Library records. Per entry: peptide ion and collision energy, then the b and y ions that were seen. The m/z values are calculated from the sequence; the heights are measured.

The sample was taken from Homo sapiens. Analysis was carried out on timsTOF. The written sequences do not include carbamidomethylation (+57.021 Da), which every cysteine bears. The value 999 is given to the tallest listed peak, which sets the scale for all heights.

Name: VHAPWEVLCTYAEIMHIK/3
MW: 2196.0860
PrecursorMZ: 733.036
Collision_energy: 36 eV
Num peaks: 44
237.135 863 b(2)
260.197 473 y(2)
308.172 999 b(3)
360.677 419 b(6)^2
385.715 222 y(6)^2
397.256 633 y(3)
405.224 588 b(4)
410.211 423 b(7)^2
421.234 407 y(7)^2
466.753 465 b(8)^2
502.765 325 y(8)^2
528.296 567 y(4)
546.768 637 b(9)^2
553.289 629 y(9)^2
591.304 267 b(5)
597.292 448 b(10)^2
633.305 362 y(10)^2
641.380 259 y(5)
678.824 197 b(11)^2
689.846 452 y(11)^2
714.342 765 b(12)^2
720.346 900 b(6)
739.381 136 y(12)^2
770.423 769 y(6)
778.864 514 b(13)^2
819.415 900 b(7)
841.460 925 y(7)
896.942 284 y(14)^2
900.926 493 b(15)^2
932.499 267 b(8)
945.468 498 y(15)^2
969.456 263 b(16)^2
980.987 267 y(16)^2
1004.523 378 y(8)
1025.998 247 b(17)^2
1092.530 189 b(9)
1105.571 222 y(9)
1193.577 210 b(10)
1265.602 674 y(10)
1356.641 206 b(11)
1378.686 243 y(11)
1427.678 243 b(12)
1477.754 123 y(12)
1669.804 111 b(14)

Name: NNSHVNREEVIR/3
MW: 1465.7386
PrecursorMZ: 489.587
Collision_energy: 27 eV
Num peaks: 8
458.254 580 y(7)^2
507.788 322 y(8)^2
516.314 400 y(4)
576.318 651 y(9)^2
590.279 754 b(10)^2
619.834 999 y(10)^2
676.855 593 y(11)^2
822.397 728 b(7)

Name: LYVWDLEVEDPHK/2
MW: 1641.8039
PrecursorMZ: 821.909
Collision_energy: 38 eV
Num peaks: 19
277.155 702 b(2)
284.172 999 y(2)
376.223 484 b(3)
381.224 687 y(3)
496.251 695 y(4)
562.302 414 b(4)
625.294 913 y(5)
677.329 437 b(5)
724.362 968 y(6)
790.413 382 b(6)
853.405 999 y(7)
919.456 617 b(7)
966.489 882 y(8)
1018.524 265 b(8)
1081.516 531 y(9)
1147.567 679 b(9)
1262.594 382 b(10)
1267.595 500 y(10)
1366.664 312 y(11)

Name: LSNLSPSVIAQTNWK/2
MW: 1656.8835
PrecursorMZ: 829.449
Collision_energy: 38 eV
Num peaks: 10
315.166 435 b(3)
447.235 755 y(3)
515.282 999 b(5)
548.283 686 y(4)
747.378 404 y(6)
798.436 862 b(8)
860.462 366 y(7)
959.531 313 y(8)
1143.616 313 y(10)
1230.648 488 y(11)

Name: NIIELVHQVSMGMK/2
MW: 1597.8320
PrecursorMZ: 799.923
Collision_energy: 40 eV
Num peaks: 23
228.134 130 b(2)
278.153 242 y(2)
335.175 164 y(3)
341.218 835 b(3)
466.215 625 y(4)
470.261 999 b(4)
553.247 892 y(5)
583.345 528 b(5)
652.316 615 y(6)
682.413 341 b(6)
780.374 458 y(7)
819.472 209 b(7)
917.433 673 y(8)
947.531 112 b(8)
1016.502 520 y(9)
1046.599 194 b(9)
1129.586 526 y(10)
1133.631 189 b(10)
1258.628 249 y(11)
1264.672 140 b(11)
1321.693 177 b(12)
1371.712 85 y(12)
1452.734 115 b(13)